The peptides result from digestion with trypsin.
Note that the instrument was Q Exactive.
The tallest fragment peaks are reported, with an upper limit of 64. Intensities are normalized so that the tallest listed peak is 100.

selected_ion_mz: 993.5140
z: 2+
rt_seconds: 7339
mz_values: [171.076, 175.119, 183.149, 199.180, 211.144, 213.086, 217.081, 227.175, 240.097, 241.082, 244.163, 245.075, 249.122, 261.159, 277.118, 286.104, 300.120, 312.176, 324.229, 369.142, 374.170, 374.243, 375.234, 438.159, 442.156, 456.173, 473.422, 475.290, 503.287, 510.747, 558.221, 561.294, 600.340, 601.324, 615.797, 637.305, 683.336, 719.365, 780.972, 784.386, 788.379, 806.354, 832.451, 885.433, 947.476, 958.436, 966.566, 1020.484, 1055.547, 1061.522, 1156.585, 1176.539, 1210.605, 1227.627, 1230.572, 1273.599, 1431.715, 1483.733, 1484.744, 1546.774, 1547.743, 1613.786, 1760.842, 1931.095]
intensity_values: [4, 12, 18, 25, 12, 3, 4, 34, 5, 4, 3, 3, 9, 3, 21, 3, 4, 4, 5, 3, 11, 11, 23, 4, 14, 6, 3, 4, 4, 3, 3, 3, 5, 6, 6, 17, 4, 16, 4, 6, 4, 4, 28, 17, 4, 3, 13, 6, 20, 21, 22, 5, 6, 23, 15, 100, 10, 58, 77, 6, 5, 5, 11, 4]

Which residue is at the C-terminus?
Arginine, i.e. R.

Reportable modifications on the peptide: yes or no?
No, none.

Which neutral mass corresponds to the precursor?
1985.013 Da, from (m/z − 1.00728) × 2.

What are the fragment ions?
y1: 175.119
y3: 375.234
y5: 561.294
y7: 719.365
y8: 832.451
y9: 947.476
y10: 1061.522
y11: 1176.539
y12: 1273.599
y12^2+: 637.305
y14: 1483.733
b2: 227.175
b3: 374.243
b4: 503.287
b5: 600.340
a2: 199.180
a4: 475.290
internal PI-CO: 183.149
internal PI: 211.144
internal PD: 213.086
internal FE-CO: 249.122
internal IF: 261.159
internal FE: 277.118
internal FEP: 374.170
internal PDND: 442.156
y14 isotope: 1484.744

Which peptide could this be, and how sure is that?
LIFEPIPDNDLGTADSLR
Match confidence: secure
Competing matches: none

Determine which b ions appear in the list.
b2, b3, b4 and b5.

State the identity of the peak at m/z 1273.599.
The peak at m/z 1273.599 is y12: the last 12 residues (PDNDLGTADSLR), charge 1+.